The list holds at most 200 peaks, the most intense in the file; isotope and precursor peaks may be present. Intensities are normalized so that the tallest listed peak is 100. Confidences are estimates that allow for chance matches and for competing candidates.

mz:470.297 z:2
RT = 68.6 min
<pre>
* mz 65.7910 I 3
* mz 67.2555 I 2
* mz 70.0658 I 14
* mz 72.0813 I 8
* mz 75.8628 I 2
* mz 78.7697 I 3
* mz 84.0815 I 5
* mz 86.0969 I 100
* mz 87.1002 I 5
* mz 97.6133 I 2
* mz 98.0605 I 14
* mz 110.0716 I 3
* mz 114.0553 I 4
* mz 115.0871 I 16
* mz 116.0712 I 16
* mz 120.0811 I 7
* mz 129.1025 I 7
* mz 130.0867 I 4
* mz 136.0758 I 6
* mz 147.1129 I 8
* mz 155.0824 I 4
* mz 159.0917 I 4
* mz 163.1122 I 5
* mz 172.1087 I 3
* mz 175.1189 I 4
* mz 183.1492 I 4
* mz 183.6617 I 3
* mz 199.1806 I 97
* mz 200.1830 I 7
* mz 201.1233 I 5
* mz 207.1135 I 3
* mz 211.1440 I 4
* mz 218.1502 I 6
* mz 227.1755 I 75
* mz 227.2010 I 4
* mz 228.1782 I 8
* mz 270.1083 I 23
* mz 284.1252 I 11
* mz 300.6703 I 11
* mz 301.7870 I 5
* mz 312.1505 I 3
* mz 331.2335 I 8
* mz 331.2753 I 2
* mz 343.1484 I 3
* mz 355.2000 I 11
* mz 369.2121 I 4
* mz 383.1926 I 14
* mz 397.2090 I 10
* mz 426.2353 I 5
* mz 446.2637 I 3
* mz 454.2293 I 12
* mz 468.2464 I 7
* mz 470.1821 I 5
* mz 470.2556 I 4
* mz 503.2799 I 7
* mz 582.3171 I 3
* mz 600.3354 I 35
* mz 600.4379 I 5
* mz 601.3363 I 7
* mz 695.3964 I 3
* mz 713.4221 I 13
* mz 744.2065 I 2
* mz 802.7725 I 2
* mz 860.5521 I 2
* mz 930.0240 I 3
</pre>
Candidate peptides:
* LLLPGEIGK	very strong
Elemental formula: C44H78N10O12 | Calculated monoisotopic mass: 938.5801 Da | Bond coverage: 5 of 8 | Residues the ladder does not order: E6-G8
Ion assignments: 86.0969 (imm. L/I), 199.1806 (a2), 227.1755 (b2), 600.3354 (y6), 70.0658 (imm. P), 713.4221 (y7), 454.2293 (internal-PGEIG), 284.1252 (internal-PGE), 300.6703 (y6²⁺), 397.2090 (internal-LPGE), 228.1782 (b2 M+1), 147.1129 (y1), 200.1830 (a2 M+1), 601.3363 (y6 M+1), 129.1025 (y1-H2O), 503.2799 (y5), 84.0815 (imm. K-NH3), 87.1002 (imm. L/I M+1), 130.0867 (y1-NH3), 183.1492 (internal-LP-CO), 155.0824 (internal-PG), 211.1440 (internal-LP), 695.3964 (y7-H2O), 582.3171 (y6-H2O), 446.2637 (y4)

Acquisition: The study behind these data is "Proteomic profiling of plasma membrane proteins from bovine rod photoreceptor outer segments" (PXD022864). Species in the dataset: Bos taurus and Mus musculus. The sample: material: retina serial section; section number: 6. For digestion, trypsin was used. Spectra from Q Exactive HF, fragmentation method HCD.